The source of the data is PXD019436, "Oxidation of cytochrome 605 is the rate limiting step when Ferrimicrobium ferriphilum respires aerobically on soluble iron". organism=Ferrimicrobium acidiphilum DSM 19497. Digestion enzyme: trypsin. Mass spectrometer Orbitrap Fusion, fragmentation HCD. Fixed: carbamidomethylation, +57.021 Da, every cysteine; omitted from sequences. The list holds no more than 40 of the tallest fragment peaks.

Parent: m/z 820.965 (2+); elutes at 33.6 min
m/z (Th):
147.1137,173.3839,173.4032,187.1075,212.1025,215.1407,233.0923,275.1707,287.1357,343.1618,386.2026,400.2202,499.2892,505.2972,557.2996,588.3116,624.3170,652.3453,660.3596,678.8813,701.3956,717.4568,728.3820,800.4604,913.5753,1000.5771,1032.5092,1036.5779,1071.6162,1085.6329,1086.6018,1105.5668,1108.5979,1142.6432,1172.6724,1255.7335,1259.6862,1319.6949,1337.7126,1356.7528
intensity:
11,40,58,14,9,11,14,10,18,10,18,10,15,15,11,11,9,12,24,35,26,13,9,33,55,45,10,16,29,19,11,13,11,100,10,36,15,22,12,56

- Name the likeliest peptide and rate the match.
  VSAQLGGDPVVLSASLK
Conf.: very strong, 99%

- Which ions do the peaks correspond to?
  147.11 (y1), 505.30 (y5), 717.46 (y7), 913.58 (y9), 1085.63 (y11), 1142.64 (y12), 1255.73 (y13), 187.11 (b2), 386.20 (b4), 499.29 (b5), 287.14 (int SAQ), 343.16 (int LGGD), 400.22 (int SAQL)
Looks chimeric with: VSVPSTATVVINVAER/2 at m/z 821.46, with 588.31 (y5), 701.40 (y6), 800.46 (y7), 1000.58 (y9), 1071.62 (y10), 1172.67 (y11), 1356.75 (y13)